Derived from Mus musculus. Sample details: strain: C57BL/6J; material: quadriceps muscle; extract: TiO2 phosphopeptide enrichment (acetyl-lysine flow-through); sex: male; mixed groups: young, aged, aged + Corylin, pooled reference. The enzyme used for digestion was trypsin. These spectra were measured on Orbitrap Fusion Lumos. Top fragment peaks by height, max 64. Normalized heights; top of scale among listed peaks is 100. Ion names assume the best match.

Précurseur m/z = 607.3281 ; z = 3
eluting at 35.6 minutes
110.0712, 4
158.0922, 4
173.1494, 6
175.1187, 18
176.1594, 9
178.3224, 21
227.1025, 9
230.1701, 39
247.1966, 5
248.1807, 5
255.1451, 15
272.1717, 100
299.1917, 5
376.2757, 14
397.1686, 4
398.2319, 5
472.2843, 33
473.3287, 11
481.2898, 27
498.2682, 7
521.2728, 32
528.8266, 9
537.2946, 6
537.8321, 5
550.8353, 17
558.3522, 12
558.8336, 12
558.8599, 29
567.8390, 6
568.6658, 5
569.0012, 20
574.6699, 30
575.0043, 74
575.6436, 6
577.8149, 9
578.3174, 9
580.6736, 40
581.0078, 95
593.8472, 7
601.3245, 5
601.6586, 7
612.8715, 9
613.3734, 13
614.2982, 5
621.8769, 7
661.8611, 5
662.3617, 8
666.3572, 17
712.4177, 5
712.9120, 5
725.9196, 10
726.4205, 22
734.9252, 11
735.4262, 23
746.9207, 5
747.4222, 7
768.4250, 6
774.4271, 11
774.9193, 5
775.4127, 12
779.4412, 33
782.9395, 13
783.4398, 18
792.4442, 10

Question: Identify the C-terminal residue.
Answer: Arginine, written R.

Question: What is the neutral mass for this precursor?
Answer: 1818.962 Da [(m/z − 1.00728) × 3].

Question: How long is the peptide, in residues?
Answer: Peptide length = 12 residues.

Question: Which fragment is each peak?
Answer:
175.1187	y1 +R
272.1717	y2 +P
498.2682	y4 +PE
666.3572	y6 +PA
779.4412	y7 +L
397.1686	b1 +(tmt)-S(ph)
521.2728	b5^2
577.8149	b6^2 +L
661.8611	b8^2 +PA
158.0922	y1-NH3
255.1451	y2-NH3
472.2843	b5-H3PO4^2
528.8266	b6-H3PO4^2
612.8715	b8-H3PO4^2
725.9196	b10-H3PO4^2
574.6699	precursor-H3PO4^3
601.3245	precursor-H2O^3
601.6586	precursor-NH3^3
230.1701	intact tag
578.3174	b6^2 isotope
613.3734	b8-H3PO4^2 isotope

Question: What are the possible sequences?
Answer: (tmt)-S(ph)TK(tmt)ADLPAPEPR 95%